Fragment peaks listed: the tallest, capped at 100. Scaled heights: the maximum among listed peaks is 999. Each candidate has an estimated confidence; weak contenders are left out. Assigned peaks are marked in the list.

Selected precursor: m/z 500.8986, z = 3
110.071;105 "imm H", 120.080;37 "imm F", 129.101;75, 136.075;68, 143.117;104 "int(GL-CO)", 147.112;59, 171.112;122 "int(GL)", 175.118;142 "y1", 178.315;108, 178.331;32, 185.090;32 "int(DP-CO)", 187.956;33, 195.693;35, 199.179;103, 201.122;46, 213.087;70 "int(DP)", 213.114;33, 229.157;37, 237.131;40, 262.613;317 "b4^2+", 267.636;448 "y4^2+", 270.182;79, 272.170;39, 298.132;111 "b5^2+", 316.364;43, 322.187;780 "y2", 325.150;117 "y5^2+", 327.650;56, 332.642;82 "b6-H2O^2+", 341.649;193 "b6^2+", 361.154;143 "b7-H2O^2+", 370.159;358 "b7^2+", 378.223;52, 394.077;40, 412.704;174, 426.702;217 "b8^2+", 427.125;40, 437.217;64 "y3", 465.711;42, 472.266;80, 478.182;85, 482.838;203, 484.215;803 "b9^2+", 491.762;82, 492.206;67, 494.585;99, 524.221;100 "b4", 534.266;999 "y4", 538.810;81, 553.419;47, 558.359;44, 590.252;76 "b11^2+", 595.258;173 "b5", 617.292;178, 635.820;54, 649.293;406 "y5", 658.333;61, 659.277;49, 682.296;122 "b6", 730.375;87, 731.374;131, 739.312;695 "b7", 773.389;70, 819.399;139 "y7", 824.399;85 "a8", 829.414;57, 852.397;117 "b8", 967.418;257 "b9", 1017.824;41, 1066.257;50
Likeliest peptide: HRDDASGLDPDFR 99%
Elemental formula: C62H93N21O23; Error: -0.9 ppm; Explained intensity: 73%; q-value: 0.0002; Neutral mass: 1499.674 Da; Order taken from the database: H1-D4

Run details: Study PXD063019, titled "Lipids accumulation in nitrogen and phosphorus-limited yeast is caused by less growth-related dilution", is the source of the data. Organisms in this study: Yarrowia lipolytica and Rhodotorula toruloides. The sample: strain: IFO0880; material: cells; method: label-free data-dependent acquisition, Orbitrap Fusion Lumos. For digestion, trypsin was used. Which fragmentation method? HCD.